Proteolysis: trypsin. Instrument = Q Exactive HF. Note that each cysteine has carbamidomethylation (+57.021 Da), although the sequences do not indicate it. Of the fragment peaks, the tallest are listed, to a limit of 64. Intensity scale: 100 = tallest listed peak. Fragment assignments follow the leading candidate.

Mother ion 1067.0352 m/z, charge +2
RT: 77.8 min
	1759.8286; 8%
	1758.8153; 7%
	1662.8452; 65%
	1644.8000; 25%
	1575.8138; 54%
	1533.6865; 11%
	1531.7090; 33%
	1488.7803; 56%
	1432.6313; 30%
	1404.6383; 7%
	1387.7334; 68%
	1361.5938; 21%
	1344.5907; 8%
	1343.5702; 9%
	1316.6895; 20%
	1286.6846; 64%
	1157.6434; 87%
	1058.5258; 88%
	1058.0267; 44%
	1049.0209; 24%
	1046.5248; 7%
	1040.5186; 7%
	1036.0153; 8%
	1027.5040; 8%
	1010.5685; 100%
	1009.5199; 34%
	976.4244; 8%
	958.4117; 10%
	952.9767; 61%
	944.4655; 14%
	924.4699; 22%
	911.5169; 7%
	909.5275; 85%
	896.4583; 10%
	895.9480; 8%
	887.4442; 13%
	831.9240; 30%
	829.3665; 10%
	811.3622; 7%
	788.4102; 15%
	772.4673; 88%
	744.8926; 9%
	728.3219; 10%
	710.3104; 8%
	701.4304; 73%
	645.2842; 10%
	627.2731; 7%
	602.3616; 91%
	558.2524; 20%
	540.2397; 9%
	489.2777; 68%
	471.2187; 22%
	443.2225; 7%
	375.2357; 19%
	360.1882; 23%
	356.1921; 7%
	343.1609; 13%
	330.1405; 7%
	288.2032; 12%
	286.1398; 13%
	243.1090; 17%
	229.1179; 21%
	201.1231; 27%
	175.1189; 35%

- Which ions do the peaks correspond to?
  175.12 (y1) | 201.12 (a2) | 229.12 (b2) | 243.11 (internal GGQ) | 286.14 (b3) | 288.20 (y2) | 330.14 (internal GGQS) | 343.16 (b4) | 356.19 (internal LGGQ) | 375.24 (y3) | 443.22 (a5) | 471.22 (b5) | 489.28 (y4) | 540.24 (b6-18) | 558.25 (b6) | 602.36 (y5) | 627.27 (b7-18) | 645.28 (b7) | 701.43 (y6) | 728.32 (b8-18) | 744.89 (y13^2) | 772.47 (y7) | 788.41 (y14^2) | 829.37 (b9-18) | 831.92 (y15^2) | 887.44 (y16-17^2) | 895.95 (y16^2) | 909.53 (y8) | 924.47 (y17^2) | 944.47 (y18-17^2) | 952.98 (y18^2) | 958.41 (b10-18) | 976.42 (b10) | 1009.52 (y19^2) | 1010.57 (y9) | 1058.03 (parent-18^2) | 1058.53 (parent-17^2) | 1157.64 (y10) | 1286.68 (y11) | 1361.59 (b13) | 1387.73 (y12) | 1404.64 (a14) | 1432.63 (b14) | 1488.78 (y13) | 1531.71 (b15) | 1575.81 (y14) | 1644.80 (b16) | 1662.85 (y15) | 1758.82 (b17) | 1759.83 (b17 M+1)

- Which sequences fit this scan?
    DLGGQSSTTEFTHAVINSLR (0.99)

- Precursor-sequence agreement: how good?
  From the calculated m/z, 1067.0322, an error of +2.8 ppm follows.

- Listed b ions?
  b2, b3, b4, b5, b6, b7, b10, b13, b14, b15, b16 and b17.

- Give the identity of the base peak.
  Ion y9 is the peak at m/z 1010.5685: the last 9 residues (THAVINSLR), charge 1+.

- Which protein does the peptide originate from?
  Isocitrate dehydrogenase [NAD] subunit, mitochondrial (A0A7M7QYD1), residues 354 to 373.